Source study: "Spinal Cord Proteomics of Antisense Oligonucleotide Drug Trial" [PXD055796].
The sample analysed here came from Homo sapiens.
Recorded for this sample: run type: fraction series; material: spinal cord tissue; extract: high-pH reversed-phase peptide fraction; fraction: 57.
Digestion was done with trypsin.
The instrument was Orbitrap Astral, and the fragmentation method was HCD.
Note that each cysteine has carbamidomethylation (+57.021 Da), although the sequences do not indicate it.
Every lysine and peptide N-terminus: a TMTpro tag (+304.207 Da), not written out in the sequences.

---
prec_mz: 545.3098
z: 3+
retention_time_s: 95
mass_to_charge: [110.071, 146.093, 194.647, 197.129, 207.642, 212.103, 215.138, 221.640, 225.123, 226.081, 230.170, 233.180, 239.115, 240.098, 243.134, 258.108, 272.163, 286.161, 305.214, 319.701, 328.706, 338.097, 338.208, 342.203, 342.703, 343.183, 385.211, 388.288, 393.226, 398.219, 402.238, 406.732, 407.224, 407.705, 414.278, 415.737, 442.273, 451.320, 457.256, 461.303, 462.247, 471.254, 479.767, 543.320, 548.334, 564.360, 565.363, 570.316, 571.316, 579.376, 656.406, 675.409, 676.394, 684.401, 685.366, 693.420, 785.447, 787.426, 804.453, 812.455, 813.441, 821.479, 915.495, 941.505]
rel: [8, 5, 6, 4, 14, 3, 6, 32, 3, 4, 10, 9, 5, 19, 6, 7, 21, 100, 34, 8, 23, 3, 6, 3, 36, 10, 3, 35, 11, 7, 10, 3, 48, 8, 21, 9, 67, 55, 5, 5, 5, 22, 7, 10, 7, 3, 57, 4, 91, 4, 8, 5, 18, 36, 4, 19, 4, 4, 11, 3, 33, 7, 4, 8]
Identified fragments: 110.071 immonium H; 215.138 internal-EL-CO; 221.640 b1^2; 225.123 internal-EL-H2O; 240.098 internal-EQ-H2O; 243.134 internal-EL; 258.108 internal-EQ; 286.161 b2^2; 305.214 intact tag; 342.703 b3^2; 398.219 b4-H2O^2; 407.224 b4^2; 414.278 a1; 442.273 b1; 451.320 y1; 462.247 b5-H2O^2; 471.254 b5^2; 543.320 a2; 548.334 y2-NH3; 565.363 y2; 571.316 b2; 656.406 a3; 675.409 y3-H2O; 676.394 y3-NH3; 684.401 b3; 693.420 y3; 785.447 a4; 804.453 y4-NH3; 813.441 b4; 821.479 y4; 941.505 b5
Call: HELEQQNK
Assignment confidence: 99%
PTMs: only the fixed ones | Error: -0.3 ppm | Intensity explained: 75% | Bond coverage: 7 of 7 | Protein match: Neurofilament light polypeptide (NEFL, P07196) | Residues: 109-116 | Measured neutral mass: 1632.908 Da